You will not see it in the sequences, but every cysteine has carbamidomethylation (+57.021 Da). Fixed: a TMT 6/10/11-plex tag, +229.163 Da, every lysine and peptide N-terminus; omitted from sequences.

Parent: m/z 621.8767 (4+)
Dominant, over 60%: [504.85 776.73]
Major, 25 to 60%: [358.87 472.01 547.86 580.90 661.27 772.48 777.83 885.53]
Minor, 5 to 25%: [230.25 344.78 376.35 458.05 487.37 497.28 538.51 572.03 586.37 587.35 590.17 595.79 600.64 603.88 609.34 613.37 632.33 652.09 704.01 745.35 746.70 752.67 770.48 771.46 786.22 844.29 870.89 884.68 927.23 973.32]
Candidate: KEPEPKDEVLQQK (99%)
Modified residues: only the fixed ones
Precursor mass error: +0.3 ppm
Matched intensity: 51%
Bond coverage: 8 of 12
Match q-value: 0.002
Protein match: Microtubule-associated protein 1A (MAP1A, P78559)
Residues: 1358-1370
Order not fixed by the main ion series: K1-E2, P3-E4, P5-D7
Matched peaks: b2(2+) = 358.87 | y1 = 376.35 | b4(2+) = 472.01 | b7(3+) = 504.85 | b8(3+) = 547.86 | b9(3+) = 580.90 | y3 = 632.33 | b11(3+) = 661.27 | b12(3+) = 704.01 | y4 = 745.35 | y5 = 844.29 | b9(2+) = 870.89 | b10(2+) = 927.23 | y6 = 973.32

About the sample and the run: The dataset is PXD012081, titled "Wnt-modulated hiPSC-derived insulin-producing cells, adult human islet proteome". The sample was obtained from Homo sapiens. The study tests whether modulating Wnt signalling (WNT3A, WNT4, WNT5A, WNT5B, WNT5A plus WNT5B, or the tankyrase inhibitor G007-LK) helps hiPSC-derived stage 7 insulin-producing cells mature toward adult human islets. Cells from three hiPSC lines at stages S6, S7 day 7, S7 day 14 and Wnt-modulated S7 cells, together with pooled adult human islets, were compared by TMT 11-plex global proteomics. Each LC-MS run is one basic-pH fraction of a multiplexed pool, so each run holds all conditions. Sample conditions: run type: fraction series; material: hiPSC-derived pancreatic endocrine cells and adult pancreatic islets (mixed in TMT pool); extract: basic pH reversed-phase peptide fraction. Cleaved with trypsin. The instrument was Orbitrap Fusion, and the fragmentation method was CID. Expect fragment mass errors of up to 0.5 m/z.